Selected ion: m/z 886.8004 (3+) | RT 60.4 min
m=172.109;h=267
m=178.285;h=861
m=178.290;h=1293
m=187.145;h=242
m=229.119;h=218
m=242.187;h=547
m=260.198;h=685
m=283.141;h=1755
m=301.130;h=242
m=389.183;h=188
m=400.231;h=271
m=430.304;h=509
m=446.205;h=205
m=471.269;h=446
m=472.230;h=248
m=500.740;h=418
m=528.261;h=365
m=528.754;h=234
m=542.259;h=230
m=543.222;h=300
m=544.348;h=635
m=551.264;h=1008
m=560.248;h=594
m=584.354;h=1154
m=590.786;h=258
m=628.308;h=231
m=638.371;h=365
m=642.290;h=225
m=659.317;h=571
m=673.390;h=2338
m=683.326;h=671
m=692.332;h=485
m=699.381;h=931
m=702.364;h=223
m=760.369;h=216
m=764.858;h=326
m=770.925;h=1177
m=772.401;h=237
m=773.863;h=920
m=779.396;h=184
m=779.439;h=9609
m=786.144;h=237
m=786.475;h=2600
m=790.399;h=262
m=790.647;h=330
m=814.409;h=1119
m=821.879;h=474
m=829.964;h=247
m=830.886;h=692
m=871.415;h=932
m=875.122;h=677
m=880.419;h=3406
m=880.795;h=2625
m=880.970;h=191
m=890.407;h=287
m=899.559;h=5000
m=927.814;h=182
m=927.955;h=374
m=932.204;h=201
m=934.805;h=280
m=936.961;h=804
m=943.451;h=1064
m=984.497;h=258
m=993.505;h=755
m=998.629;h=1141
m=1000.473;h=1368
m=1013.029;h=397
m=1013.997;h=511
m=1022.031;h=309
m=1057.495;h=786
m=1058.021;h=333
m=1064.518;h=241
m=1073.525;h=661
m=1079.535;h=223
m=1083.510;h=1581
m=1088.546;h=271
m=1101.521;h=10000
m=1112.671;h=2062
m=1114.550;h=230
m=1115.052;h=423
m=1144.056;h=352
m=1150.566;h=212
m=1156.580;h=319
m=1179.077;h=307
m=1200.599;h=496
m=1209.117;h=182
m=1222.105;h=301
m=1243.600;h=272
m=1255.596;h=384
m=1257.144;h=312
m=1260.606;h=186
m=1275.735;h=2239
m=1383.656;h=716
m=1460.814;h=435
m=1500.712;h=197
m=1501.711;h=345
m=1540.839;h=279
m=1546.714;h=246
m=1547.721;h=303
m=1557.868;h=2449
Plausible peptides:
#1 RGSVAIDDEGTPGQYNVLIENGILK | high
Modifications: none
Chemical formula: C115H188N32O40
Mass error: +5.0 ppm
Protein match: Metalloprotease TldD (tldD, P0AGG8)
Location: 306-330
Species: Escherichia coli
Ion assignments: y2+ at 260.198, y3++ at 187.145, y4+ at 430.304, y5+ at 544.348, y6+ at 673.390, y7+ at 786.475, y8+ at 899.559, y9+ at 998.629, y10+ at 1112.671, y11+ at 1275.735, y11++ at 638.371, y13+ at 1460.814, y14+ at 1557.868, y14++ at 779.439, y15++ at 829.964, b4+ at 400.231, b5+ at 471.269, b6+ at 584.354, b7+ at 699.381, b8+ at 814.409, b9+ at 943.451, b9++ at 472.230, b10+ at 1000.473, b10++ at 500.740, b11+ at 1101.521, b11++ at 551.264, b13+ at 1255.596, b13++ at 628.308, b14+ at 1383.656, b14++ at 692.332, b15+ at 1546.714, b15++ at 773.863, b16++ at 830.886, b17++ at 880.419, b18++ at 936.961, b19++ at 993.505, b20++ at 1058.021, b21++ at 1115.052, y2-H2O+ at 242.187, y14-NH3+ at 1540.839, y14-NH3++ at 770.925, b11-H2O+ at 1083.510, b11-H2O++ at 542.259, b12-H2O++ at 590.786, b14-H2O++ at 683.326, b15-H2O++ at 764.858, b16-H2O++ at 821.879, b17-H2O++ at 871.415, b18-H2O++ at 927.955, b19-H2O++ at 984.497, a11+ at 1073.525, precursor-H2O+++ at 880.795, internal ID at 229.119, internal PGQ at 283.141, internal PGQY at 446.205, internal PGQYN at 560.248, internal PGQYNV at 659.317, b15+ isotope at 1547.721

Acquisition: Taxonomy: Escherichia coli. The sample: fraction: peptide SEC fraction 7. Proteolysis: trypsin. The fragmentation method was HCD, and the measurements were made on Orbitrap Fusion Lumos.